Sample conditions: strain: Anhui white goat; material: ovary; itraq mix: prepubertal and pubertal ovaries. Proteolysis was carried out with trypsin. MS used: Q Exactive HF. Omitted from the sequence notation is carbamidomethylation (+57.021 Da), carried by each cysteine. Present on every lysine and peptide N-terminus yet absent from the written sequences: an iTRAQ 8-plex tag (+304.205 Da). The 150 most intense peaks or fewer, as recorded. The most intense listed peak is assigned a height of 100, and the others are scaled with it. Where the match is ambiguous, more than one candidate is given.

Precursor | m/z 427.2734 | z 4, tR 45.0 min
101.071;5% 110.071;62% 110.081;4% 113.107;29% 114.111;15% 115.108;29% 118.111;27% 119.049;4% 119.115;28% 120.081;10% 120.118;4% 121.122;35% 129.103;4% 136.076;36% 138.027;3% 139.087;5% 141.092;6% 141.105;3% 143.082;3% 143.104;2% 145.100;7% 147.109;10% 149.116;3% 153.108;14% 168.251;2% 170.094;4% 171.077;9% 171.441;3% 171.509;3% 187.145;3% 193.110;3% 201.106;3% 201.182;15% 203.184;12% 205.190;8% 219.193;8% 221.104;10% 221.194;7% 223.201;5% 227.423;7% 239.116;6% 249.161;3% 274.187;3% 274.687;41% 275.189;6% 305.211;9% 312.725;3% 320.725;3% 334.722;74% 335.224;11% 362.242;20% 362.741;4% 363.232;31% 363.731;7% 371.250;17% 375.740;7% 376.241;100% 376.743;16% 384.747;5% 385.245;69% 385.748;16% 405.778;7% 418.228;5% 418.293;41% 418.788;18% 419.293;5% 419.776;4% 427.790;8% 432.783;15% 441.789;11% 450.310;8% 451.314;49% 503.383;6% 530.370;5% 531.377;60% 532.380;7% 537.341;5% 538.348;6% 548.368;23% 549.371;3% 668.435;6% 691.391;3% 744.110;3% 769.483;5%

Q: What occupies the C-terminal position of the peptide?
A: Lysine (K)

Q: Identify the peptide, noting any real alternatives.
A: LIHTLYLPK
Estimated confidence: 0.99
Runners-up: none

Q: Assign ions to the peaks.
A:
* 451.31 = y1
* 548.37 = y2
* 274.69 = y2++
* 418.29 = b1
* 531.38 = b2
* 668.44 = b3
* 334.72 = b3++
* 769.48 = b4
* 385.25 = b4++
* 441.79 = b5++
* 376.24 = b4-H2O++
* 432.78 = b5-H2O++
* 503.38 = a2
* 110.07 = immonium H
* 136.08 = immonium Y
* 305.21 = tag ion
* 113.11 = tag reporter
* 114.11 = tag reporter
* 115.11 = tag reporter
* 118.11 = tag reporter
* 119.12 = tag reporter
* 120.12 = tag reporter
* 121.12 = tag reporter
* 275.19 = y2++ isotope
* 335.22 = b3++ isotope
* 376.74 = b4-H2O++ isotope
* 385.75 = b4++ isotope
* 419.29 = b1 isotope
* 532.38 = b2 isotope
* 549.37 = y2 isotope

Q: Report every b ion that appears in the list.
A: b1, b2, b3, b4 and b5.

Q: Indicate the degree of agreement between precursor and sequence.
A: Theoretical m/z = 427.2761, thus error = -6.3 ppm.

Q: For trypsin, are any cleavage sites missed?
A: Count: 0.

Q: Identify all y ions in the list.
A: y1 and y2.